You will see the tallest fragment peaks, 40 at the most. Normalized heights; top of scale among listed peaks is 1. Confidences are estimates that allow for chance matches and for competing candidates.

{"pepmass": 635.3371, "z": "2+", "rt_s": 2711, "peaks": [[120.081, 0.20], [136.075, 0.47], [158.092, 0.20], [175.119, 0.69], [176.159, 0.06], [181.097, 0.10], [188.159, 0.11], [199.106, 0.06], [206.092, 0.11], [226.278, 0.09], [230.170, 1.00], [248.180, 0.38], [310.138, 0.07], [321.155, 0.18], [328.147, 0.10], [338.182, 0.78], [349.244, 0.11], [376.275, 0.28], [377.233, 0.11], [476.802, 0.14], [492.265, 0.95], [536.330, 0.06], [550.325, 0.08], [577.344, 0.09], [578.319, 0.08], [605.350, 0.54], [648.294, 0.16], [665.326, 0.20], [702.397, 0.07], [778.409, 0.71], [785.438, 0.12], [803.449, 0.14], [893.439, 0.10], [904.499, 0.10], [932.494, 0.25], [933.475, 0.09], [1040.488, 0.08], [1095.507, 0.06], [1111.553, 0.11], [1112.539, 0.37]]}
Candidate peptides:
1) (tmt)-FDLPTEYR (99%)
Mods: a TMT 6/10/11-plex tag on the N-terminus
Molecular formula: C56[13C]4H89N12[15N]O17
Calculated monoisotopic mass: 1268.6604 Da
Error: -0.6 ppm
Explained intensity: 76%
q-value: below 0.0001
Protein: Endoribonuclease Dicer (DICER1, Q9UPY3)
Taxon: Homo sapiens
Measured neutral mass: 1268.660 Da
Peak annotations: imm(F) (120.081), imm(Y) (136.075), y1-NH3 (158.092), y1 (175.119), int. PT-H2O (181.097), int. PT (199.106), intact tag (230.170), y2-NH3 (321.155), y2 (338.182), a1 (349.244), b1 (377.233), b2 (492.265), a3 (577.344), b3 (605.350), y5-NH3 (648.294), y5 (665.326), b4 (702.397), y6 (778.409), b5-H2O (785.438), b5 (803.449), y7 (893.439), a6 (904.499), b6 (932.494)

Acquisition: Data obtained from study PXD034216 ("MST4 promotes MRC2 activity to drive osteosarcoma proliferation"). The biological source of the sample is Homo sapiens. The sample: strain: SaOS-2; material: osteosarcoma cells; tmt mix: MST4 overexpression and empty vector control, three replicates each. Digestion was done with trypsin. Instrument used: Orbitrap Fusion. Fragmentation used: HCD.